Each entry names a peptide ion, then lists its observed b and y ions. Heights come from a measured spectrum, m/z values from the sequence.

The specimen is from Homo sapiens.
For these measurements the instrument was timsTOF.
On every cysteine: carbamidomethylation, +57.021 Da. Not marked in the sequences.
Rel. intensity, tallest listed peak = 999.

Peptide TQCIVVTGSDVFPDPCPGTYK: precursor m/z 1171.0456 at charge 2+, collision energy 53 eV
390.144 / 471 [b3]
411.224 / 439 [y3]
468.245 / 601 [y4]
503.228 / 585 [b4]
565.298 / 219 [y5]
602.297 / 999 [b5]
701.365 / 284 [b6]
725.329 / 430 [y6]
802.413 / 414 [b7]
822.381 / 382 [y7]
937.408 / 382 [y8]
1034.461 / 235 [y9]
1160.562 / 422 [b11]
1181.530 / 187 [y10]
1482.657 / 276 [y13]

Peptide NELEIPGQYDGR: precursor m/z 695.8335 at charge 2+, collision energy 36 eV
232.140 / 167 [y2]
244.093 / 450 [b2]
347.167 / 149 [y3]
357.177 / 231 [b3]
486.219 / 670 [b4]
510.231 / 230 [y4]
599.304 / 128 [b5]
695.311 / 98 [y6]
696.356 / 194 [b6]
792.363 / 999 [y7]
881.436 / 71 [b8]
905.448 / 293 [y8]
1034.490 / 269 [y9]
1147.574 / 92 [y10]
1276.617 / 160 [y11]

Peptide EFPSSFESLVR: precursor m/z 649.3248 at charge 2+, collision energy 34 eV
474.303 / 333 [y4]
750.414 / 526 [y6]
837.446 / 322 [y7]
911.378 / 999 [b8]
924.479 / 666 [y8]
1021.531 / 730 [y9]
1168.600 / 107 [y10]

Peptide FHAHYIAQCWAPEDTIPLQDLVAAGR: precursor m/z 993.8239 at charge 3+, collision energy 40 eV
374.215 / 696 [y4]
420.711 / 919 [b7++]
493.231 / 589 [b4]
520.298 / 999 [y10++]
564.756 / 767 [b9++]
576.840 / 500 [y11++]
586.367 / 642 [y6]
693.314 / 928 [b11++]
701.394 / 437 [y7]
769.378 / 633 [b6]
797.925 / 518 [y15++]
806.362 / 758 [b13++]
829.453 / 820 [y8]
840.415 / 839 [b7]
863.875 / 616 [b14++]
914.399 / 89 [b15++]
942.537 / 446 [y9]
968.474 / 598 [b8]
970.941 / 794 [b16++]
1019.467 / 696 [b17++]
1039.589 / 518 [y10]
1106.047 / 758 [y20++]
1152.674 / 277 [y11]
1314.584 / 589 [b10]
1385.621 / 89 [b11]

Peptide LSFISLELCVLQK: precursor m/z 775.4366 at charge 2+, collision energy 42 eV
348.192 / 511 [b3]
388.255 / 790 [y3]
487.324 / 360 [y4]
548.308 / 999 [b5]
647.354 / 709 [y5]
760.439 / 987 [y6]
790.435 / 488 [b7]
889.481 / 976 [y7]
1089.597 / 105 [y9]
1202.681 / 743 [y10]

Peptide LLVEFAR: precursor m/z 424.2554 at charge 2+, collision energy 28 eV
227.175 / 568 [b2]
393.224 / 270 [y3]
522.267 / 821 [y4]
621.336 / 999 [y5]
734.420 / 425 [y6]

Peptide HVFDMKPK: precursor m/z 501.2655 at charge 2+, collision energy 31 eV
237.135 / 307 [b2]
244.166 / 999 [y2]
372.261 / 346 [y3]
384.203 / 472 [b3]
499.230 / 752 [b4]
503.301 / 982 [y4]
618.328 / 516 [y5]
630.270 / 779 [b5]
758.365 / 741 [b6]
765.396 / 708 [y6]
864.465 / 642 [y7]

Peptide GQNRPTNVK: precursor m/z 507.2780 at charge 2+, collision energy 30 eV
360.224 / 521 [y3]
456.231 / 572 [b4]
553.284 / 401 [b5]
558.325 / 504 [y5]
654.332 / 487 [b6]
768.375 / 999 [b7]
828.469 / 256 [y7]
867.443 / 384 [b8]

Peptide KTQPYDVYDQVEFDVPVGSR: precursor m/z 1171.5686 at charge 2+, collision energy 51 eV
358.208 / 792 [b3]
515.294 / 964 [y5]
614.362 / 655 [y6]
733.352 / 620 [b6]
832.420 / 425 [b7]
876.457 / 103 [y8]
1104.568 / 999 [y10]
1110.510 / 368 [b9]
1510.717 / 781 [y13]

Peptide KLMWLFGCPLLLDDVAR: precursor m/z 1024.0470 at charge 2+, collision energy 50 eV
345.224 / 999 [y3]
460.251 / 705 [y4]
559.306 / 940 [b4]
575.278 / 858 [y5]
672.390 / 552 [b5]
688.362 / 787 [y6]
819.459 / 317 [b6]
876.480 / 458 [b7]
1011.583 / 223 [y9]
1171.614 / 540 [y10]
1228.635 / 729 [y11]
1488.788 / 353 [y13]